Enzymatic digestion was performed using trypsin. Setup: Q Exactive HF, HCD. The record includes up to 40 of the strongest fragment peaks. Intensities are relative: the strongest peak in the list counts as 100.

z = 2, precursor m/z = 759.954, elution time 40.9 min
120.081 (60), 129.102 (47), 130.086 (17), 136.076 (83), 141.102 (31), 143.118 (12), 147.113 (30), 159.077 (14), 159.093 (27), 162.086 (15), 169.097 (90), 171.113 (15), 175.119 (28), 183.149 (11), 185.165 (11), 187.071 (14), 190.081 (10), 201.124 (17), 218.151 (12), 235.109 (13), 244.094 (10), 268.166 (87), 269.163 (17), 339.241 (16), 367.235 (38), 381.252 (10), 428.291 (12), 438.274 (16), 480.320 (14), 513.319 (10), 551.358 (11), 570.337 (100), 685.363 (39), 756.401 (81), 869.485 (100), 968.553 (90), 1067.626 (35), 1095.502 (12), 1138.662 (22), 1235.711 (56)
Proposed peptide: LGIPAVVLADGPAGLR
Estimated confidence: confident
Modifications: none
Elemental formula: C69H119N19O19
Calculated mass: 1517.8930 Da
Matched intensity: 68%
Backbone bonds with an ion: 11 of 15
Ion assignments: 175.12 [y1], 513.32 [y5], 570.34 [y6], 685.36 [y7], 756.40 [y8], 869.49 [y9], 968.55 [y10], 1067.63 [y11], 1138.66 [y12], 1235.71 [y13], 171.11 [b2], 381.25 [b4], 551.36 [b6], 143.12 [a2], 141.10 [internal PA-CO], 159.08 [internal AD-CO], 169.10 [internal PA], 187.07 [internal AD], 244.09 [internal ADG], 268.17 [internal GIP], 367.24 [internal PAVV], 480.32 [internal PAVVL]